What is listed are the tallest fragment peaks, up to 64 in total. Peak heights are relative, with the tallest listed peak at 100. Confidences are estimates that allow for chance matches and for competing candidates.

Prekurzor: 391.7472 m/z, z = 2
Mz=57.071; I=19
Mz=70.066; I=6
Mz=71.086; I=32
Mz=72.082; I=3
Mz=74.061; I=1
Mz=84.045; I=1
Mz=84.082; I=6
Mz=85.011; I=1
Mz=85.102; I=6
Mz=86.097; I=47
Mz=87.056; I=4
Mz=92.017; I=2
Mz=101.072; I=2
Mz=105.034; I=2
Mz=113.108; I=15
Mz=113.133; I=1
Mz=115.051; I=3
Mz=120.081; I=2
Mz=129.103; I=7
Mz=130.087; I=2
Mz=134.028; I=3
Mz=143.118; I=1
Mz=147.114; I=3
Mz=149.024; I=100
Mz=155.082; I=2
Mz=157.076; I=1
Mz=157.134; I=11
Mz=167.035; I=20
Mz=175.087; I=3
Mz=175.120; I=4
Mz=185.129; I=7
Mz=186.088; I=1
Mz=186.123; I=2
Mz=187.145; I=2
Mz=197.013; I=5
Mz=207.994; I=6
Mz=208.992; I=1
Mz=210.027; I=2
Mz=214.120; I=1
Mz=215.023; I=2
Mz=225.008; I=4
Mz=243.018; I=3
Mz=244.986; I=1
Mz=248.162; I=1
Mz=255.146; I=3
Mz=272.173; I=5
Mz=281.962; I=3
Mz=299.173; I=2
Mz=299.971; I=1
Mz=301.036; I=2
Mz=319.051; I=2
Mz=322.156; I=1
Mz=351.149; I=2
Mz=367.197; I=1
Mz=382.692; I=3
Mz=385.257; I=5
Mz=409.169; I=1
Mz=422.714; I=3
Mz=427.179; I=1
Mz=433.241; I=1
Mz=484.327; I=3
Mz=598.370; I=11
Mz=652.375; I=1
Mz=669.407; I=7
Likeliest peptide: IANVIPR
Reliability: 99%
Elemental formula: C35H63N11O9
Calculated mass: 781.4810 Da
Precursor error: -1.5 ppm
Intensity explained: 29%
Bond coverage: 6 of 6
Residues whose order the peaks leave open: none
Ions assigned:
ion	m/z
y1	175.120
y2	272.173
y3	385.257
y4	484.327
y5	598.370
y6	669.407
b2	185.129
b3	299.173
y2-17	255.146
y6-17	652.375
a2	157.134
imm. P	70.066
imm. V	72.082
imm. L/I	86.097
imm. N	87.056

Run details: Proteolysis: trypsin. Acquired on Q Exactive.